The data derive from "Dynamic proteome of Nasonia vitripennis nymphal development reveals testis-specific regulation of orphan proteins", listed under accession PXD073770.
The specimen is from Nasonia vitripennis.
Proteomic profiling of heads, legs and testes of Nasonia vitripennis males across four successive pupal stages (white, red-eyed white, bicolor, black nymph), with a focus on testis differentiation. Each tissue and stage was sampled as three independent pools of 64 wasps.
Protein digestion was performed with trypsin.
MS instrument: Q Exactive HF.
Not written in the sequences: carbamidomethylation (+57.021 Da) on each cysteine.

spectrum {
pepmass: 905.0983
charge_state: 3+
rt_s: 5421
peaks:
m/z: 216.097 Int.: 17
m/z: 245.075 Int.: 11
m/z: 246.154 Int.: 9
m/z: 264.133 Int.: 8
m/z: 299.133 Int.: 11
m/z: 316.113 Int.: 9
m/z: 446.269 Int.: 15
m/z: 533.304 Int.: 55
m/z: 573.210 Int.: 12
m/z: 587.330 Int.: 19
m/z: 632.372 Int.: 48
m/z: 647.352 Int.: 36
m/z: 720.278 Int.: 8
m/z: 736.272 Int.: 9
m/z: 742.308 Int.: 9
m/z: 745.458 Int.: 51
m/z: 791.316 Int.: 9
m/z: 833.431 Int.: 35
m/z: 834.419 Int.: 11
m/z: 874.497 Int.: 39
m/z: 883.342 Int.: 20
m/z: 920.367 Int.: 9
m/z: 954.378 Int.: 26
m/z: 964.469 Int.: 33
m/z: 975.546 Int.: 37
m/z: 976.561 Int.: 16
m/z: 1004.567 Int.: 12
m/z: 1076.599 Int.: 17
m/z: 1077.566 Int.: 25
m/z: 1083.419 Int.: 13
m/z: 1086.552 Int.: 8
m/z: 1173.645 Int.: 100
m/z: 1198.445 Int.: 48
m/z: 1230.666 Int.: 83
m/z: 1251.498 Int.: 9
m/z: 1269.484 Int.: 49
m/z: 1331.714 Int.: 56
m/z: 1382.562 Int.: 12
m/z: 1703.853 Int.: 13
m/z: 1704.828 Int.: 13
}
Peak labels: y2 +AR 246.154, y4 +SL 446.269, y5 +S 533.304, y6 +V 632.372, y7 +L 745.458, y8 +E 874.497, y9 +T 975.546, y10 +T 1076.599, y11 +P 1173.645, y11^2 587.330, y12 +G 1230.666, y13 +T 1331.714, b5 736.272, b6 +F 883.342, b7 +A 954.378, b8 +E 1083.419, b9 +D 1198.445, b10 +A 1269.484, b11 +L 1382.562, internal-ED 245.075, internal-AED 316.113, internal-PWCE 573.210, internal-PWCEF 720.278, internal-PWCEFA 791.316
Best hit: YPWCEFAEDALTGPTTELVSSLAR (0.99)
Modified residues: only the fixed ones; Precursor error: -0.4 ppm; From protein: Beta-ureidopropionase (100114526, A0A7M7G229); Protein positions: 138-161; Order not fixed by the main ion series: Y1-E5, S21-L22, A23-R24